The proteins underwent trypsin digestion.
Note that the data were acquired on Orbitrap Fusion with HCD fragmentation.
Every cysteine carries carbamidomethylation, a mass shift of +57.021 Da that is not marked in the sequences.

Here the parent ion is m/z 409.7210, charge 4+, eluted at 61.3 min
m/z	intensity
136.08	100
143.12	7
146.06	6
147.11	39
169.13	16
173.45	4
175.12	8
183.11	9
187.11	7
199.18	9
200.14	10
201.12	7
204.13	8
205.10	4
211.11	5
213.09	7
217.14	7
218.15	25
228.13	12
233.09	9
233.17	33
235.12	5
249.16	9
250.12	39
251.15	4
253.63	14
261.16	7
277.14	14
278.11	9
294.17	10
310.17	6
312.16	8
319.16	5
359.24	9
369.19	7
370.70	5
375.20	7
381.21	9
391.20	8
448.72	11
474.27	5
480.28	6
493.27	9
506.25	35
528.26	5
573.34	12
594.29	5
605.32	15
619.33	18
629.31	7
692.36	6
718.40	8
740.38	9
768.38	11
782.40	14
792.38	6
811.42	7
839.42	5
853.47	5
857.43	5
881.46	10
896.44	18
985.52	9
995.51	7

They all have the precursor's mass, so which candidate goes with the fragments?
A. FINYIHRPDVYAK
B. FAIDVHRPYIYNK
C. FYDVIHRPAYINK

A, i.e. FINYIHRPDVYAK. b and y ions matched to peaks: 9 for A, 2 for B and 2 for C.

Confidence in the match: very high
Peak assignments:
147.11 → y1 +K
218.15 → y2 +A
381.21 → y3 +Y
480.28 → y4 +V
692.36 → y6 +PD
985.52 → y8 +HR
493.27 → y8++
261.16 → b2 +FI
375.20 → b3 +N
200.14 → y2-H2O
201.12 → y2-NH3
619.33 → b10-H2O++
233.17 → a2
312.16 → PDV internal
369.19 → RPD internal
391.20 → INY internal
506.25 → HRPD internal
528.26 → NYIH internal
136.08 → immonium Y